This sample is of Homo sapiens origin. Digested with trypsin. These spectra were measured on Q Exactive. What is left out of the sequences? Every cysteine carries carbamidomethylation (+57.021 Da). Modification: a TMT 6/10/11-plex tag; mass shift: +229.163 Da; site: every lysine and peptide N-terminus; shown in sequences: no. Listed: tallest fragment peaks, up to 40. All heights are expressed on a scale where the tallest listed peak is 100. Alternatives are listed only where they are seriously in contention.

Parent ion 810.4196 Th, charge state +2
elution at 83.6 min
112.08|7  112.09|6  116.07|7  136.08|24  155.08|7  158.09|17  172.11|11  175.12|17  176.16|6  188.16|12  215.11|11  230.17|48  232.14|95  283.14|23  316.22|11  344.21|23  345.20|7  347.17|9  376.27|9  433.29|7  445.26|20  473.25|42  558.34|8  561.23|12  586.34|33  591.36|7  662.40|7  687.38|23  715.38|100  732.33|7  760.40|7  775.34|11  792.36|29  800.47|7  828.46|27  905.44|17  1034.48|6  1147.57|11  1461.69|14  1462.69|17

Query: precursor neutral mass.
In daltons, 1618.825, from (m/z − 1.00728) × 2.

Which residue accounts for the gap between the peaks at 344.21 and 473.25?
The distance between the peaks is 129.04, which fits the residue mass of glutamate (E), 129.04.

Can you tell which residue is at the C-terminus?
Arginine, i.e. R.

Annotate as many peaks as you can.
y(1) at 175.12, y(2) at 232.14, y(3) at 347.17, y(7) at 792.36, y(8) at 905.44, y(9) at 1034.48, y(10) at 1147.57, b(1) at 344.21, b(2) at 473.25, b(3) at 586.34, b(4) at 715.38, b(5) at 828.46, y(1)-NH3 at 158.09, y(2)-NH3 at 215.11, y(7)-NH3 at 775.34, a(1) at 316.22, a(2) at 445.26, a(3) at 558.34, a(4) at 687.38, a(5) at 800.47, internal PG at 155.08, internal PGQ at 283.14, internal PGQYD at 561.23, imm R-NH3 at 112.09, imm Y at 136.08, whole tag at 230.17

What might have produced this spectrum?
#1 NELEIPGQYDGR	90%

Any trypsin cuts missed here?
Missed cleavages: none.

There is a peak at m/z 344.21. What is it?
What appears at m/z 344.21 is b(1), namely the first residue (N), charge 1+.

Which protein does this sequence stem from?
DNA-dependent protein kinase catalytic subunit (PRKDC, P78527), residues 3697 to 3708.